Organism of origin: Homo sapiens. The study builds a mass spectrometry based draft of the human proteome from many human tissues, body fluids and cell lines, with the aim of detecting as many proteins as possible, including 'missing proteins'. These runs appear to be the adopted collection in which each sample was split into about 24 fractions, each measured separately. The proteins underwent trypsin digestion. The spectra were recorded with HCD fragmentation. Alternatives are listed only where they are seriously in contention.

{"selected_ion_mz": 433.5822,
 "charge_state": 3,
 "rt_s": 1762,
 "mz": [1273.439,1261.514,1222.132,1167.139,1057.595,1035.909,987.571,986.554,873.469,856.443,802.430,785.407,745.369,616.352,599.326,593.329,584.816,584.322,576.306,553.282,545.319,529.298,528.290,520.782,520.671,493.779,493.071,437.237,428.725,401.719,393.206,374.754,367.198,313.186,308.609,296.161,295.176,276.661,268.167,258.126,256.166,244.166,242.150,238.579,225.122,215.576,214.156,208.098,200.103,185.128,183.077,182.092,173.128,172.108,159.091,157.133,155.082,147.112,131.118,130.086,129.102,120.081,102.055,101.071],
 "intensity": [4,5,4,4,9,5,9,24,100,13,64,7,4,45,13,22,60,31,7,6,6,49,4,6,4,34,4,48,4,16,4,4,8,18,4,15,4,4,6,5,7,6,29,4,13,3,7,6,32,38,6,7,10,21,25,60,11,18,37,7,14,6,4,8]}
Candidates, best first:
1) IQAIAWARNQK [99%]
Mods: none; Molecular formula: C58H95N19O15; Precursor error: -0.6 ppm; Bond coverage: 8 of 10; Protein: CTP synthase 1 (CTPS1, P17812); Observed mass: 1297.725 Da
Assignments:
m/z 147.112: y1
m/z 545.319: y4
m/z 616.352: y5
m/z 802.430: y6
m/z 401.719: y6++
m/z 873.469: y7
m/z 437.237: y7++
m/z 986.554: y8
m/z 493.779: y8++
m/z 1057.595: y9
m/z 529.298: y9++
m/z 593.329: y10++
m/z 242.150: b2
m/z 313.186: b3
m/z 129.102: y1-H2O
m/z 130.086: y1-NH3
m/z 528.290: y4-NH3
m/z 599.326: y5-NH3
m/z 785.407: y6-NH3
m/z 393.206: y6-NH3++
m/z 856.443: y7-NH3
m/z 428.725: y7-NH3++
m/z 520.782: y9-NH3++
m/z 584.816: y10-NH3++
m/z 225.122: b2-NH3
m/z 295.176: b3-H2O
m/z 296.161: b3-NH3
m/z 214.156: a2
m/z 157.133: int. AI-CO
m/z 172.108: int. QA-CO
m/z 185.128: int. AI
m/z 200.103: int. QA
m/z 256.166: int. AIA
m/z 258.126: int. AW
m/z 101.071: immonium Q
m/z 159.091: immonium W